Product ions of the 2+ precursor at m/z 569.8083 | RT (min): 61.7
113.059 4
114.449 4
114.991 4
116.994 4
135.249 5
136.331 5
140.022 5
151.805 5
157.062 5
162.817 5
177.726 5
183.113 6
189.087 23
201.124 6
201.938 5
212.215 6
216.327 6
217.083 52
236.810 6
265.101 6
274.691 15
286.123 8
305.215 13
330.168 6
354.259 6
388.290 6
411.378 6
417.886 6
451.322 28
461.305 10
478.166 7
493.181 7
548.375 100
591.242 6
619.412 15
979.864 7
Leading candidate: SELSCAPK[TMTpro] - 98%
Modifications: a TMTpro tag on K8
Elemental formula: C42[13C]7H84N10[15N]2O16S
Precursor mass error: -0.4 ppm
Explained intensity: 62%
Order taken from the database: S1-E2, S4-C5
Fragment annotation:
183.113,int LS-18
189.087,a2
201.124,int LS
217.083,b2
305.215,cleaved tag
330.168,b3
451.322,y1
548.375,y2
591.242,b6
619.412,y3

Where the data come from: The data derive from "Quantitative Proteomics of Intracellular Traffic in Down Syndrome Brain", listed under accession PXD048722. Sample source (organism): Mus musculus. Cortex synaptic (Triton-insoluble) fraction; urea/thiourea extraction, barocycler trypsin digestion, TMTpro 16plex labelling, high-pH reversed-phase fractionation with concatenation; nanoLC C18 on Orbitrap Eclipse with FAIMS (CV -45/-60/-75), HCD MS2. Conditions of this sample: strain: Ts65Dn x B6C3F1 offspring; material: cerebral cortex synaptic fraction; extract: Triton-insoluble synaptic fraction. Protein digestion was performed with trypsin.